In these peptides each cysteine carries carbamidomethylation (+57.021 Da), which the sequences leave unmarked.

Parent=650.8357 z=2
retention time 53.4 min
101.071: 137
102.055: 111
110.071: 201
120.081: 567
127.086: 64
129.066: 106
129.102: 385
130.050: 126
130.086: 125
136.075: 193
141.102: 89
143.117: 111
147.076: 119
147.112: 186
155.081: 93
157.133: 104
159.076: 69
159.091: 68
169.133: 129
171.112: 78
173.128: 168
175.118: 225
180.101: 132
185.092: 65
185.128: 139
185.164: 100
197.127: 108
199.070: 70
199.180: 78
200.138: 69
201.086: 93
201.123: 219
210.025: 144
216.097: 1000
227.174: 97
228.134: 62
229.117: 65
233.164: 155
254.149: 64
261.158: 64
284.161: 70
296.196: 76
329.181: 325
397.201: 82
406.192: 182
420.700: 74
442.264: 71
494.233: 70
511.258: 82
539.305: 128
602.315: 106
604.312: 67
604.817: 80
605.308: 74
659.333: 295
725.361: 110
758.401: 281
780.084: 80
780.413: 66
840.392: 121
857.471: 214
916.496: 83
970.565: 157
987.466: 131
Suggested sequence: ISIFDADHVGAR (prob. 0.99)
Calculated mass: 1299.6571 Da; Precursor error: -0.2 ppm; Intensity explained: 23%; Cleavages seen: 6 of 11; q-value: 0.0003; Measured neutral mass: 1299.657 Da; Order taken from the database: I1-S2, A6-D7, H8-A11
Matched peaks: 110.071 imm(H), 120.081 imm(F), 173.128 a(2), 175.118 y(1), 201.123 b(2), 228.134 internal VGA, 296.196 b(3)-H2O, 420.700 y(8)++, 494.233 y(9)++, 539.305 y(5), 725.361 y(7), 840.392 y(8), 987.466 y(9)
Probably mixed in: TNILVVGPVSGDK [z=2] - 147.112 y(1), 216.097 b(2), 329.181 b(3), 406.192 y(4), 442.264 b(4), 602.315 y(6), 659.333 y(7), 758.401 y(8), 857.471 y(9)

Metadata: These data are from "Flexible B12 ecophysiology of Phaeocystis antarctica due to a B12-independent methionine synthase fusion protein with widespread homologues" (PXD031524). Origin (species): Phaeocystis antarctica. Enzyme: trypsin. Spectrometer: Q Exactive.